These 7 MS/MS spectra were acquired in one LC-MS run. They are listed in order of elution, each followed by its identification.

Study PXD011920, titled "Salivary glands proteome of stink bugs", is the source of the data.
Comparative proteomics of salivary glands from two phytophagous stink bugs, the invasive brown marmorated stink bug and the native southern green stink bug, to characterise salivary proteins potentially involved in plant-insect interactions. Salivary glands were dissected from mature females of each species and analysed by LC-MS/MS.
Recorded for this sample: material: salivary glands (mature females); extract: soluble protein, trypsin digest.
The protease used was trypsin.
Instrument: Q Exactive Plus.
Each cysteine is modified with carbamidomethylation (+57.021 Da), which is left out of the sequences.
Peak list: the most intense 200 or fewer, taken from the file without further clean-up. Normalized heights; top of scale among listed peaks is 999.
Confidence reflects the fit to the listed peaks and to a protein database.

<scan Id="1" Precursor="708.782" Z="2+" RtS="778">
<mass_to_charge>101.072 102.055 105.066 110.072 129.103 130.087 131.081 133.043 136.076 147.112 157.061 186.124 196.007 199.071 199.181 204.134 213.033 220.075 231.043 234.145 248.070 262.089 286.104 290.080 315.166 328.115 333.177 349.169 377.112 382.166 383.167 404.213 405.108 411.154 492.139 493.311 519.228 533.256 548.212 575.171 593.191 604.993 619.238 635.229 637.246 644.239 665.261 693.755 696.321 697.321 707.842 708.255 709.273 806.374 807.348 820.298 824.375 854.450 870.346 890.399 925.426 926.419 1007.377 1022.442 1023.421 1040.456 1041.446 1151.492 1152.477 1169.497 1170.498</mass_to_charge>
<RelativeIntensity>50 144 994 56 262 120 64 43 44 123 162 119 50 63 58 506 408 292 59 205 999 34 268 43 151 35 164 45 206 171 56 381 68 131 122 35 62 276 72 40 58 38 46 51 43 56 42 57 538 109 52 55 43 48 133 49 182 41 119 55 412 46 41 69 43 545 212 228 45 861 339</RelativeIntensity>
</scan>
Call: SCEDTQYEAEGK (prob. 99%)
Monoisotopic mass: 1415.5511 Da | Intensity explained: 66% | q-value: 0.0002 | Neutral mass: 1415.549 Da
Annotated peaks:
101.072  imm Q
102.055  imm E
129.103  y1-H2O
130.087  y1-NH3
133.043  imm C(cam)
136.076  imm Y
147.112  y1
186.124  y2-H2O
204.134  y2
220.075  a2
248.070  b2
290.080  CE internal
315.166  y3-H2O
333.177  y3
377.112  b3
404.213  y4
405.108  CED internal
492.139  b4
533.256  y5
575.171  b5-H2O
593.191  b5
665.261  y11++
696.321  y6
697.321  y6 isotope
806.374  y7-H2O
807.348  y7-NH3
824.375  y7
925.426  y8
1022.442  y9-H2O
1023.421  y9-NH3
1040.456  y9
1151.492  y10-H2O
1152.477  y10-NH3
1169.497  y10
1170.498  y10 isotope

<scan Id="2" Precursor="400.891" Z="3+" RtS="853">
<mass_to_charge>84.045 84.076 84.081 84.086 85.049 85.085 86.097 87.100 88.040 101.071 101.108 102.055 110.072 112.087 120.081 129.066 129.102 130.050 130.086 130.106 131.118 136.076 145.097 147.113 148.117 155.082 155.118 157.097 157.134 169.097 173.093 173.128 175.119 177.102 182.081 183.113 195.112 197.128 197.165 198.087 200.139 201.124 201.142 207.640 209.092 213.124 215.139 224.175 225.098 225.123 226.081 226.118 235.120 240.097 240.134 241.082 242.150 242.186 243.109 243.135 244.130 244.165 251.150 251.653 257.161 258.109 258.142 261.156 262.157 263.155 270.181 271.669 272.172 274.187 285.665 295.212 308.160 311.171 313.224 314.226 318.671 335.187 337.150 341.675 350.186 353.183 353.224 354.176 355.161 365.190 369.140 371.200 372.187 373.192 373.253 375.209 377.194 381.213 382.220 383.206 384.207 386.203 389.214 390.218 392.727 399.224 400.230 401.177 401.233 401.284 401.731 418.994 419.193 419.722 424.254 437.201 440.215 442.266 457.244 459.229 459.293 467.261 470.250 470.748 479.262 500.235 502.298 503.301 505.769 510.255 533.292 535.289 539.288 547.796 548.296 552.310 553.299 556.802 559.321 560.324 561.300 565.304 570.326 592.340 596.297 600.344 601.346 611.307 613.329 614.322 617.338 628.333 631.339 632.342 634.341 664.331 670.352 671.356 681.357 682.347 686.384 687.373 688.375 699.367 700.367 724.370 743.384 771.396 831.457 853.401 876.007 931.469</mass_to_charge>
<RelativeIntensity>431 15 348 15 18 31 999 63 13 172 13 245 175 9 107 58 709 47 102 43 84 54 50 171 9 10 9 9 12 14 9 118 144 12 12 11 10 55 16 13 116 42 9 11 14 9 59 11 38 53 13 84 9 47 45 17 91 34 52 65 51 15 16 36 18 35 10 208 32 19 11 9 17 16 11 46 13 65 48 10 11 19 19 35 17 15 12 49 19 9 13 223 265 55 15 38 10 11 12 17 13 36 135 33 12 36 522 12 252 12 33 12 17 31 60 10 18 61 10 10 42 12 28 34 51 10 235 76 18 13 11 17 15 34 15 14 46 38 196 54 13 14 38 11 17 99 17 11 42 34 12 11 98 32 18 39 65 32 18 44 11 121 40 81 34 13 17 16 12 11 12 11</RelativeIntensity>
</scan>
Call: SGAQILELVDR (prob. 90%)
Monoisotopic mass: 1199.6510 Da | Intensity explained: 36% | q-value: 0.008 | Neutral mass: 1199.651 Da
Annotated peaks:
84.045  imm E-H2O
86.097  imm L/I
87.100  imm L/I isotope
88.040  imm D
101.071  imm Q
102.055  imm E
112.087  imm R-NH3
175.119  y1
195.112  y3++
198.087  b3-H2O
251.653  y4++
371.200  y3-H2O
372.187  y3-NH3
373.192  y3-NH3 isotope
389.214  y3
390.218  y3 isotope
440.215  b5-NH3
457.244  b5
502.298  y4
503.301  y4 isotope
552.310  b6-H2O
553.299  b6-NH3
570.326  b6
613.329  y5-H2O
631.339  y5
632.342  y5 isotope
681.357  b7-H2O
682.347  b7-NH3
699.367  b7
700.367  b7 isotope

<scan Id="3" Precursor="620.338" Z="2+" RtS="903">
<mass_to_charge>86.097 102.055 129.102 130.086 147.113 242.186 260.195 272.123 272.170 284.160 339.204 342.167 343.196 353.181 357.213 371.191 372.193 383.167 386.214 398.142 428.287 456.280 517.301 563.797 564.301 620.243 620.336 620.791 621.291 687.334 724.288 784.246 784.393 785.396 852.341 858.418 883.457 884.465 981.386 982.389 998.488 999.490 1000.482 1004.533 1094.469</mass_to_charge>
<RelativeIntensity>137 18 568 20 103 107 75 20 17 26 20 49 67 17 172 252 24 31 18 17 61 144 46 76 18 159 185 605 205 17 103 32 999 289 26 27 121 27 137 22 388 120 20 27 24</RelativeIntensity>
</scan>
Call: LKDVPTAENPR (prob. 99%)
Monoisotopic mass: 1238.6619 Da | Intensity explained: 53% | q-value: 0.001 | Neutral mass: 1238.661 Da
Annotated peaks:
86.097  imm L/I
102.055  imm E
242.186  b2
272.170  y2
339.204  b3-H2O
343.196  KDV internal
357.213  b3
386.214  y3
428.287  a4
456.280  b4
563.797  y10++
564.301  y10++ isotope
620.336  parent++
687.334  y6
784.393  y7
785.396  y7 isotope
883.457  y8
884.465  y8 isotope
998.488  y9
999.490  y9 isotope

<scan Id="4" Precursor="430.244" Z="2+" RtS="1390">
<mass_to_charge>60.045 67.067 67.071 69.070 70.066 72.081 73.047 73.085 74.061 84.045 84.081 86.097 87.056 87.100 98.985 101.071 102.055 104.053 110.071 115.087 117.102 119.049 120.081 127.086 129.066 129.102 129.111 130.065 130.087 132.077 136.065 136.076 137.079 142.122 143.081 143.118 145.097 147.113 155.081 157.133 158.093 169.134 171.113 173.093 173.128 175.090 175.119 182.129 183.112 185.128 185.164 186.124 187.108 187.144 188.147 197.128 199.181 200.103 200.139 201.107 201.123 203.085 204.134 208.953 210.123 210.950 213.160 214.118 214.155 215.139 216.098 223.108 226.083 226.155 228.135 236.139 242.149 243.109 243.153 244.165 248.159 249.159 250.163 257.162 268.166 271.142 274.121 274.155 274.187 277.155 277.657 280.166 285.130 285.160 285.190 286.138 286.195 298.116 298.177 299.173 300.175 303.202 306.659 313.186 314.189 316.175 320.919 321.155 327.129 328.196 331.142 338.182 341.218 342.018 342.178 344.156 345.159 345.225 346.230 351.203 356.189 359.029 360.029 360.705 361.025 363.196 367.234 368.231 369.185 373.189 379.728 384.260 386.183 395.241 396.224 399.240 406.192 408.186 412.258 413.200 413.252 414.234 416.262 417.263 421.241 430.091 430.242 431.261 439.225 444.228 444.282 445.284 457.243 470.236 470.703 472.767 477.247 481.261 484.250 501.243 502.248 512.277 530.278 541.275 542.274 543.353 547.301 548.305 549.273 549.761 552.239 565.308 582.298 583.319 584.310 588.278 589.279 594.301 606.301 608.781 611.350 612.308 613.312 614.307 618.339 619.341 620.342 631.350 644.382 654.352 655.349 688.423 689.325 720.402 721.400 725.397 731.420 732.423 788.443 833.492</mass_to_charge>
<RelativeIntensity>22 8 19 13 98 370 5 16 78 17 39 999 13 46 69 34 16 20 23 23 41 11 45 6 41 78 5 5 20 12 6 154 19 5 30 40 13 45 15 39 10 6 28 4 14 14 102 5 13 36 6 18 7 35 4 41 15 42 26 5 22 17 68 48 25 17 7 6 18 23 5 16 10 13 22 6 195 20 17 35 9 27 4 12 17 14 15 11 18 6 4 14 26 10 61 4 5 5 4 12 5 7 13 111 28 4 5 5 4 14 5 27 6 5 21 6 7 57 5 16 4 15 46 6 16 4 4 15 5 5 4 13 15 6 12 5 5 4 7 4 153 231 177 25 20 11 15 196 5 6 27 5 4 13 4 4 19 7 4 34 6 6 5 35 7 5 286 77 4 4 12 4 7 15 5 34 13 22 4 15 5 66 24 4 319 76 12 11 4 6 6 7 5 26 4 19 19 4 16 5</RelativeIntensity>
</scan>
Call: AGLAMAAVR (prob. 99%)
Monoisotopic mass: 858.4746 Da | Intensity explained: 53% | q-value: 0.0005 | Neutral mass: 858.473 Da
Annotated peaks:
72.081  imm V
73.085  imm V isotope
86.097  imm L/I
87.100  imm L/I isotope
101.071  a2
104.053  imm M
115.087  AA-CO internal
129.066  b2
143.081  AA internal
143.118  GL-CO internal
157.133  LA-CO internal
158.093  y1-NH3
171.113  GL internal
175.090  AM-CO internal
175.119  y1
185.128  LA internal
203.085  AM internal
214.155  a3
242.149  b3
243.153  b3 isotope
257.162  y2-NH3
274.121  AMA internal
274.155  y5++
274.187  y2
285.190  a4
286.195  a4 isotope
313.186  b4
314.189  b4 isotope
328.196  y3-NH3
345.159  AMAA internal
345.225  y3
346.230  y3 isotope
373.189  GLAM internal
416.262  y4
417.263  y4 isotope
421.241  parent-H2O++
430.242  parent++
444.228  b5
530.278  y5-NH3
547.301  y5
548.305  y5 isotope
618.339  y6
619.341  y6 isotope
620.342  y6 2nd isotope
731.420  y7
732.423  y7 isotope
788.443  y8

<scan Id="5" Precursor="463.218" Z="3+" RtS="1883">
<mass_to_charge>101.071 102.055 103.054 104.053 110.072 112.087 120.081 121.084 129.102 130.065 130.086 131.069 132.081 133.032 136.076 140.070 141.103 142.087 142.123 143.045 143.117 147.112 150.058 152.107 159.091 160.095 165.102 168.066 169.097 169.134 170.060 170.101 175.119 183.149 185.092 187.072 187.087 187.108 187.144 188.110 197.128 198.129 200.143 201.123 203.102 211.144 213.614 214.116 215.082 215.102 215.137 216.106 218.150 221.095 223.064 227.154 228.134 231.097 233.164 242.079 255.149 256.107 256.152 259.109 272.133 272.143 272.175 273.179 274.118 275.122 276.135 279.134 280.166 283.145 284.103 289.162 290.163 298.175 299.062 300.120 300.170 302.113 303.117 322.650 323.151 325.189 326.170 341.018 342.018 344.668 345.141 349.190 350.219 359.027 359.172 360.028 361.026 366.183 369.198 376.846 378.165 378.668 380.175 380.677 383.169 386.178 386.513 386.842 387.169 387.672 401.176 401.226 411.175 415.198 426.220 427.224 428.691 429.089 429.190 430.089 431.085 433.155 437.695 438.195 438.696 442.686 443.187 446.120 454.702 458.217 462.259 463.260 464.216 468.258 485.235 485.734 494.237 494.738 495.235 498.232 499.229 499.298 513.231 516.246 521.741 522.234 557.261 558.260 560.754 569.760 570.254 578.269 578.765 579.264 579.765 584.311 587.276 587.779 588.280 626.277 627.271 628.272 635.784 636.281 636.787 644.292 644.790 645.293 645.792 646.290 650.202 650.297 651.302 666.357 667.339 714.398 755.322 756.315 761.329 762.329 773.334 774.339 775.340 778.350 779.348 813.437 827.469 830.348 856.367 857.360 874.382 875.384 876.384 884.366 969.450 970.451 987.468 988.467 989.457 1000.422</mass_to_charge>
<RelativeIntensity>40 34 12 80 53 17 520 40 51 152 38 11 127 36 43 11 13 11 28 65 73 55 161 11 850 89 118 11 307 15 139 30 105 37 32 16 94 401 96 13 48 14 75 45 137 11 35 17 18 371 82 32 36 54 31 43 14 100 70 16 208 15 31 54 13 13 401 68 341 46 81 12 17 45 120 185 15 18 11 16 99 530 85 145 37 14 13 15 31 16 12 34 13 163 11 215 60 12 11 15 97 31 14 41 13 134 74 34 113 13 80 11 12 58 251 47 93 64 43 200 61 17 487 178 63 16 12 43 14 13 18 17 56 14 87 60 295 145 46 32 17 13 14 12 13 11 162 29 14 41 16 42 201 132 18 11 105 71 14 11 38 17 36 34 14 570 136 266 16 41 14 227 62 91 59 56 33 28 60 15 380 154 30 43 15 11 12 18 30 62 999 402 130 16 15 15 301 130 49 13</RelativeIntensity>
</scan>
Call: VDWLTESMHNR (prob. 99%)
Monoisotopic mass: 1386.6350 Da | Intensity explained: 65% | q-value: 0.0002 | Neutral mass: 1386.632 Da
Annotated peaks:
102.055  imm E
104.053  imm M
110.072  imm H
112.087  imm R-NH3
159.091  imm W
160.095  imm W isotope
175.119  y1
187.108  a2
187.144  LT-CO internal
188.110  a2 isotope
197.128  LT-H2O internal
203.102  TE-CO internal
213.614  y3++
214.116  y3++ isotope
215.102  b2
215.137  LT internal
216.106  b2 isotope
231.097  TE internal
272.133  y2-NH3
272.175  WL-CO internal
273.179  WL-CO internal isotope
274.118  DW-CO internal
275.122  DW-CO internal isotope
279.134  y4++
289.162  y2
290.163  y2 isotope
300.170  WL internal
302.113  DW internal
303.117  DW internal isotope
322.650  y5++
323.151  y5++ isotope
378.165  y6-H2O++
378.668  y6-H2O++ isotope
383.169  b3-H2O
387.169  y6++
387.672  y6++ isotope
415.198  DWL internal
426.220  y3
427.224  y3 isotope
428.691  y7-H2O++
429.190  y7-H2O++ isotope
437.695  y7++
438.195  y7++ isotope
438.696  y7++ 2nd isotope
485.235  y8-H2O++
485.734  y8-H2O++ isotope
494.237  y8++
494.738  y8++ isotope
495.235  y8++ 2nd isotope
516.246  DWLT internal
557.261  y4
558.260  y4 isotope
578.269  y9-H2O++
578.765  y9-NH3++
579.264  y9-NH3++ isotope
579.765  y9-NH3++ 2nd isotope
587.276  y9++
587.779  y9++ isotope
588.280  y9++ 2nd isotope
626.277  y5-H2O
627.271  y5-NH3
628.272  y5-NH3 isotope
635.784  y10-H2O++
636.281  y10-H2O++ isotope
636.787  y10-H2O++ 2nd isotope
644.292  y5
645.293  y5 isotope
755.322  y6-H2O
756.315  y6-NH3
773.334  y6
774.339  y6 isotope
775.340  y6 2nd isotope
856.367  y7-H2O
857.360  y7-NH3
874.382  y7
875.384  y7 isotope
876.384  y7 2nd isotope
969.450  y8-H2O
970.451  y8-H2O isotope
987.468  y8
988.467  y8 isotope

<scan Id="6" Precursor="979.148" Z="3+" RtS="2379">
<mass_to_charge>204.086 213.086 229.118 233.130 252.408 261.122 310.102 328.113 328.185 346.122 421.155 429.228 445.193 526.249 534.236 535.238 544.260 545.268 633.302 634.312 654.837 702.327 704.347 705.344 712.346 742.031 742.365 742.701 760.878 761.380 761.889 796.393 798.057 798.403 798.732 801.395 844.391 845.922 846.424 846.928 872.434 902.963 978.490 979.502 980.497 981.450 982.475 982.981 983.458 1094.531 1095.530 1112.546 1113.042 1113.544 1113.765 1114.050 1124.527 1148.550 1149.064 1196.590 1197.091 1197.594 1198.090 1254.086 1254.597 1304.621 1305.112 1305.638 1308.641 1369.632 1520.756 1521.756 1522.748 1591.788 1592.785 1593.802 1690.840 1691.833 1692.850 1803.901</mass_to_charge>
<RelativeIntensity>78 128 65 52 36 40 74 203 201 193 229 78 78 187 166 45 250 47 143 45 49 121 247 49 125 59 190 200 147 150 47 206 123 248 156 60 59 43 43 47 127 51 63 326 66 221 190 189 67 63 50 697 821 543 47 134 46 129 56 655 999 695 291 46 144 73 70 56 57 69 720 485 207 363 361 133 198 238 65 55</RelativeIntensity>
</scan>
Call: VVETDPAPYCIVAPDTIIHCEGTHIK (prob. 90%)
Monoisotopic mass: 2934.4256 Da | Intensity explained: 79% | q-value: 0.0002 | Neutral mass: 2934.422 Da
Annotated peaks:
213.086  DP internal
229.118  VE internal
261.122  PY internal
328.113  ETD-H2O internal
328.185  b3
346.122  ETD internal
429.228  b4
445.193  VETD internal
526.249  b5-H2O
534.236  PYCI internal
535.238  PYCI internal isotope
544.260  b5
545.268  b5 isotope
633.302  PYCIV internal
654.837  y11++
702.327  PAPYCI internal
712.346  b7
760.878  y13++
761.380  y13++ isotope
761.889  y13++ 2nd isotope
796.393  y14++
844.391  y7
845.922  y15++
846.424  y15++ isotope
846.928  y15++ 2nd isotope
981.450  y8
982.475  y17++
982.981  y17++ isotope
1094.531  y9
1095.530  y9 isotope
1112.546  y19++
1113.042  y19++ isotope
1113.544  y19++ 2nd isotope
1114.050  y19++ 3rd isotope
1196.590  y21++
1197.091  y21++ isotope
1197.594  y21++ 2nd isotope
1198.090  y21++ 3rd isotope
1254.086  y22++
1304.621  y23++
1305.112  y23++ isotope
1308.641  y11
1520.756  y13
1521.756  y13 isotope
1522.748  y13 2nd isotope
1591.788  y14
1592.785  y14 isotope
1593.802  y14 2nd isotope
1690.840  y15
1691.833  y15 isotope
1692.850  y15 2nd isotope
1803.901  y16

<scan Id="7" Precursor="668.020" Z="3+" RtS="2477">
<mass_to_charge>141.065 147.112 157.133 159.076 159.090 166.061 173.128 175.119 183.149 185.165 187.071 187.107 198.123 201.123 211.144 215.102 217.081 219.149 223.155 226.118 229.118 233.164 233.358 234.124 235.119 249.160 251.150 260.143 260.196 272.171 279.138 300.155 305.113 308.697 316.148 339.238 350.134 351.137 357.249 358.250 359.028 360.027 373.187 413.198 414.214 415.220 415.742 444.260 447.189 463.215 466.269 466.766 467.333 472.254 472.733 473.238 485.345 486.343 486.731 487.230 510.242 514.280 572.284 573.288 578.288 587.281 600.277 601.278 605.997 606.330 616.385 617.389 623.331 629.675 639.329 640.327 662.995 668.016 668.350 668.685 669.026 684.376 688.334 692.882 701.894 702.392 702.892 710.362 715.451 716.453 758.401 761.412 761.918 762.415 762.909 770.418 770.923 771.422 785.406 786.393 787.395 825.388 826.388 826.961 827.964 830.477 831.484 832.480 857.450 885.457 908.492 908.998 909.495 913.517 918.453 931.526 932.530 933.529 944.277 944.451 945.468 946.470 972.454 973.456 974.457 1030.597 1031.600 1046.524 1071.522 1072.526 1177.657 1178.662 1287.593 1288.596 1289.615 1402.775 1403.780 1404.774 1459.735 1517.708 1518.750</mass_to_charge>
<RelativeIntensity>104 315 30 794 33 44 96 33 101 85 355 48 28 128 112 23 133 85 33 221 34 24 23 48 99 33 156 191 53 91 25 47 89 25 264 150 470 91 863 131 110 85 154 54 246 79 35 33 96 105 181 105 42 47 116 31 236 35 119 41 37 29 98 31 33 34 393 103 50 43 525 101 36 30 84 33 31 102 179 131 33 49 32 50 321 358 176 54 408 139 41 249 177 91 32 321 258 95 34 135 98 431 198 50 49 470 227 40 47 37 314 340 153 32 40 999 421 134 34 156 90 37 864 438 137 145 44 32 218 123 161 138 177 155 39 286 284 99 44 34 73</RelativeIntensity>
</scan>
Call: DAYIHPQFVTDVMKPLK (prob. 99%)
Monoisotopic mass: 2001.0394 Da | Intensity explained: 87% | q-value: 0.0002 | Neutral mass: 2001.038 Da
Annotated peaks:
147.112  y1
159.076  a2
173.128  VT-CO internal
183.149  PL-CO internal
187.071  b2
187.107  DV-CO internal
198.123  PQ-CO internal
201.123  VT internal
211.144  PL internal
215.102  DV internal
217.081  TD internal
223.155  IH-CO internal
226.118  PQ internal
235.119  HP internal
251.150  IH internal
260.143  MK internal
260.196  y2
308.697  y5++
316.148  VTD internal
339.238  y3-H2O
350.134  b3
351.137  b3 isotope
357.249  y3
358.250  y3 isotope
373.187  PQF internal
413.198  b7++
414.214  YIH internal
415.220  VTDV internal
415.742  y7++
447.189  TDVM internal
463.215  b4
466.269  y8++
466.766  y8++ isotope
467.333  y4-H2O
472.254  PQFV internal
485.345  y4
486.731  b8++
487.230  b8++ isotope
510.242  HPQF internal
572.284  a5
573.288  a5 isotope
600.277  b5
601.278  b5 isotope
605.997  y15+++
606.330  y15+++ isotope
616.385  y5
617.389  y5 isotope
629.675  y16+++
668.016  parent+++
668.350  parent+++ isotope
668.685  parent+++ 2nd isotope
692.882  y12-H2O++
701.894  y12++
702.392  y12++ isotope
702.892  y12++ 2nd isotope
715.451  y6
716.453  y6 isotope
761.412  y13-H2O++
761.918  y13-H2O++ isotope
762.415  y13-H2O++ 2nd isotope
770.418  y13++
770.923  y13++ isotope
771.422  y13++ 2nd isotope
825.388  b7
826.388  b7 isotope
826.961  y14++
830.477  y7
831.484  y7 isotope
832.480  y7 2nd isotope
908.492  y15++
908.998  y15++ isotope
909.495  y15++ 2nd isotope
913.517  y8-H2O
931.526  y8
932.530  y8 isotope
933.529  y8 2nd isotope
972.454  b8
973.456  b8 isotope
974.457  b8 2nd isotope
1030.597  y9
1031.600  y9 isotope
1071.522  b9
1072.526  b9 isotope
1177.657  y10
1178.662  y10 isotope
1287.593  b11
1288.596  b11 isotope
1402.775  y12
1403.780  y12 isotope
1404.774  y12 2nd isotope
1517.708  b13